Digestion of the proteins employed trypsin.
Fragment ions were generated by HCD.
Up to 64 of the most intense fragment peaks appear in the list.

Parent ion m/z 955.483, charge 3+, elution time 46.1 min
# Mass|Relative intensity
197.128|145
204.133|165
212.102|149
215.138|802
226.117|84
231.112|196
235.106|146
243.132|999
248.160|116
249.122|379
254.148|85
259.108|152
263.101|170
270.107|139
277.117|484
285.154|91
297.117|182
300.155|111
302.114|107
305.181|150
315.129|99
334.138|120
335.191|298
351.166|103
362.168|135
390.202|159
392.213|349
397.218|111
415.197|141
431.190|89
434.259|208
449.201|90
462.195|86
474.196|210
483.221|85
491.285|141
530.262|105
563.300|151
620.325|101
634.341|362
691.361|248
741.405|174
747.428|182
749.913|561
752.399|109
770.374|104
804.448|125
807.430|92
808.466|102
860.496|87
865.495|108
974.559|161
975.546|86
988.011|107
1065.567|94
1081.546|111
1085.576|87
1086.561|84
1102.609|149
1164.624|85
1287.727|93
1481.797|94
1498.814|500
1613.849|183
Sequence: IEFEGQSVDFVDPNK[Carbamidomethyl]QNLIAEVSTK
Match confidence: fairly confident
Close rivals: none
Elemental formula: C126H198N32O44
Monoisotopic mass: 2863.4240 Da
Intensity explained: 69%
Bonds covered: 15 of 24
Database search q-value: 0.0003
Measured neutral mass: 2863.427 Da
Fragment assignments: 212.102 internal PN, 215.138 a2, 235.106 internal DF-CO, 243.132 b2, 248.160 y2, 249.122 internal EF-CO, 259.108 internal EF-H2O, 263.101 internal DF, 277.117 internal EF, 297.117 internal EGQ-H2O, 300.155 internal AEV, 315.129 internal EGQ, 334.138 internal FEG, 335.191 y3, 362.168 internal VDF, 390.202 b3, 397.218 internal PNK[Carbamidomethyl], 434.259 y4, 449.201 internal SVDF, 462.195 internal FEGQ, 563.300 y5, 634.341 y6, 741.405 y13-NH3 2+, 747.428 y7, 749.913 y13 2+, 752.399 internal PNK[Carbamidomethyl]QNL, 807.430 y14 2+, 860.496 y8, 974.559 y9, 988.011 y17 2+, 1085.576 y10-NH3, 1102.609 y10, 1287.727 y11, 1481.797 y13-NH3, 1498.814 y13, 1613.849 y14